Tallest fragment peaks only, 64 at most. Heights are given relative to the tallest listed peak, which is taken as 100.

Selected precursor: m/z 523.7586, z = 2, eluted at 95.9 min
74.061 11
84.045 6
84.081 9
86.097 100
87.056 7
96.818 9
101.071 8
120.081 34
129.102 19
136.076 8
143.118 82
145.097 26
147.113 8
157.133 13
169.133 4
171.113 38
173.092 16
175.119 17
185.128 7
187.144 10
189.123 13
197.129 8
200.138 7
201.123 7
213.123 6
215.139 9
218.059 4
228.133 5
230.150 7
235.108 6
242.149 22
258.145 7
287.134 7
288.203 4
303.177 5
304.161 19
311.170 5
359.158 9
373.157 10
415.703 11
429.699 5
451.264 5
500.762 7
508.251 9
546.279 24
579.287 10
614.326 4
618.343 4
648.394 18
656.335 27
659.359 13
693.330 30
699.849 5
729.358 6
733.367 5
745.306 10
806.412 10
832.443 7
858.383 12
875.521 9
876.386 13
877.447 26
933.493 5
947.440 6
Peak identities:
immonium L/I: 86.10
a_2: 143.12
b_2: 171.11
y_1: 175.12
a_3: 200.14
b_3: 228.13
y_3: 303.18
y_5: 546.28
y_6: 659.36
y_9: 947.44
Leading candidate: VAGC[Carbamidomethyl]IGWAGR
Match confidence: 90%
Molecular formula: C45H71N15O12S
Error: -9.6 ppm
Share of listed intensity explained: 34%

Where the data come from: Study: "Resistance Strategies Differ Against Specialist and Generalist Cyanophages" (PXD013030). The sample: organism: Synechococcus; treatment: cyanophage infection. Digestion was done with trypsin. The fragmentation method was HCD, and the measurements were made on Q Exactive.